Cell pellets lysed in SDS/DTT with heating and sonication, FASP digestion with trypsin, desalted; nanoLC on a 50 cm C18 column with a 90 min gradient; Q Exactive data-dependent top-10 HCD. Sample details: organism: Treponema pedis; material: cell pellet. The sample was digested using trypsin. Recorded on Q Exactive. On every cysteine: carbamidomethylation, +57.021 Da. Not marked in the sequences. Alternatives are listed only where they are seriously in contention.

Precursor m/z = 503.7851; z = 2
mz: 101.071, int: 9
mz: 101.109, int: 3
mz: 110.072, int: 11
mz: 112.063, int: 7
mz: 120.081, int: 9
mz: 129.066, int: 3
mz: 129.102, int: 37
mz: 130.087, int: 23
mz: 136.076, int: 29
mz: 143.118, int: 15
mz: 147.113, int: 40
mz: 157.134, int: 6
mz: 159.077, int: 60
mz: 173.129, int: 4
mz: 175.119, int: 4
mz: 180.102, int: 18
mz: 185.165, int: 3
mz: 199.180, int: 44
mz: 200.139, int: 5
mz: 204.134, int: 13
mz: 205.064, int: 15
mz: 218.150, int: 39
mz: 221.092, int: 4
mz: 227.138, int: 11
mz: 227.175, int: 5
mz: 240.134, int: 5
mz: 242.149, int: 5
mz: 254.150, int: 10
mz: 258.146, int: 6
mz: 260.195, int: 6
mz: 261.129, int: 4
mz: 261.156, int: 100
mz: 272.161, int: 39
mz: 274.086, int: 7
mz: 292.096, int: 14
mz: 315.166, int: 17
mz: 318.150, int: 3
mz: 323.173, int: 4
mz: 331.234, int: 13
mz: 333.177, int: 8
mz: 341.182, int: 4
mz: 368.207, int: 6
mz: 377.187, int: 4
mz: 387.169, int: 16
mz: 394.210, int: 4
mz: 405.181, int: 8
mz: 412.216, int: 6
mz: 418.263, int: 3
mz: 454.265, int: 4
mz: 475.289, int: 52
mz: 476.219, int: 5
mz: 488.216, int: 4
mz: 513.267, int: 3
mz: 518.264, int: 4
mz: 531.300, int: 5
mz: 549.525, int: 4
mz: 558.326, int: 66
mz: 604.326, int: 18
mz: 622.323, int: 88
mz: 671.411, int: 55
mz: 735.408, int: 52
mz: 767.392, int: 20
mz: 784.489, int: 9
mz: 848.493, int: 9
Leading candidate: SALIM[Oxidation]GSIAK (99%)
Modified residues: oxidation on M5 | Mass error: +2.8 ppm | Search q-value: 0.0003 | Order taken from the database: S1-A2
Peak annotations:
mz,ion
101.109,imm. K
129.102,y(1)-H2O
130.087,y(1)-NH3
147.113,y(1)
159.077,b(2)
200.139,y(2)-H2O
218.150,y(2)
240.134,int(GSI-H2O)
254.150,b(3)-H2O
258.146,int(GSI)
272.161,b(3)
274.086,int(M[Oxidation]GS-H2O)
292.096,int(M[Oxidation]GS)
318.150,int(IM[Oxidation]G)
331.234,y(3)
368.207,y(7)++
405.181,int(IM[Oxidation]GS)
418.263,y(4)
475.289,y(5)
558.326,y(6)-CH4SO
622.323,y(6)
671.411,y(7)-CH4SO
735.408,y(7)
784.489,y(8)-CH4SO
848.493,y(8)
Apparently also in the isolation window: GAIYGTIEGK (2+, m/z 504.77): b(2) 129.066, y(2) 204.134, b(3) 242.149, y(3) 333.177, y(6) 604.326, y(7) 767.392